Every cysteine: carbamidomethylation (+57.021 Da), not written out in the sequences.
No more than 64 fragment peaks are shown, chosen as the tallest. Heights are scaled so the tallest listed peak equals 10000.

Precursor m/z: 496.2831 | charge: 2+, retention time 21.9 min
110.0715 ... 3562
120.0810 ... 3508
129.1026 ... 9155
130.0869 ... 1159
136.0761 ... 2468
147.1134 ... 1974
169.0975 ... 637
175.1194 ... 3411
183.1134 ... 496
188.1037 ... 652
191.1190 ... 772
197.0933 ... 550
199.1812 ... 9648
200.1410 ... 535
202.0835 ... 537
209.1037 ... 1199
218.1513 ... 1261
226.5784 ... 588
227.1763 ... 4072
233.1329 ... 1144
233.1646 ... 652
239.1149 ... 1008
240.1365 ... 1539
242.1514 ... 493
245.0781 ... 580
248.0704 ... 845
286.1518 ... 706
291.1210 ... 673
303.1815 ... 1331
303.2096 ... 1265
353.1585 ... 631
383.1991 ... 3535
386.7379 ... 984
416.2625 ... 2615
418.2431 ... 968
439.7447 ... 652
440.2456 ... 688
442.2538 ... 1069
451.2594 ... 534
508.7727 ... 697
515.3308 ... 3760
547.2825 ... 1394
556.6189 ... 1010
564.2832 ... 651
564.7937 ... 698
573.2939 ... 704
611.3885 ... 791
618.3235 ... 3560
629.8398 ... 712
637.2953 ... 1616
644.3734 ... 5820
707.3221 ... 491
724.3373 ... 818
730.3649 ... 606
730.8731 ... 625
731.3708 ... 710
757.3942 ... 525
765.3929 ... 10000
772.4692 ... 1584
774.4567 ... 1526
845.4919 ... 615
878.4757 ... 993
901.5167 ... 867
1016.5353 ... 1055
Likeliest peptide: LLFAEDRK, almost certain
Monoisotopic mass: 990.5498 Da
Explained intensity: 47%
Bond coverage: 6 of 7
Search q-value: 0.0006
Observed mass: 990.552 Da
Annotated peaks: 147.1134 [y_1+]; 418.2431 [y_3+]; 547.2825 [y_4+]; 618.3235 [y_5+]; 765.3929 [y_6+]; 383.1991 [y_6++]; 878.4757 [y_7+]; 439.7447 [y_7++]; 227.1763 [b_2+]; 129.1026 [y_1-H2O+]; 130.0869 [y_1-NH3+]; 199.1812 [a_2+]; 120.0810 [immonium F]; 440.2456 [y_7++ iso1]
Apparently also in the isolation window: VNTHASNLEDEKEVLQR, charge 4, m/z 496.25; its peaks: 175.1194 [y_1+]; 303.1815 [y_2+]; 416.2625 [y_3+]; 515.3308 [y_4+]; 644.3734 [y_5+]; 724.3373 [b_7+]; 772.4692 [y_6+]; 901.5167 [y_7+]; 1016.5353 [y_8+]

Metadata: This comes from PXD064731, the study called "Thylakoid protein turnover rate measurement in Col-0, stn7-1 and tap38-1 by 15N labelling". Biological source: Arabidopsis thaliana. Sample conditions: strain: Col-0; genotype: wild type; treatment: 15N metabolic labelling. The protease here was trypsin. Peptides were fragmented with HCD and the spectra were recorded on Orbitrap Exploris 240.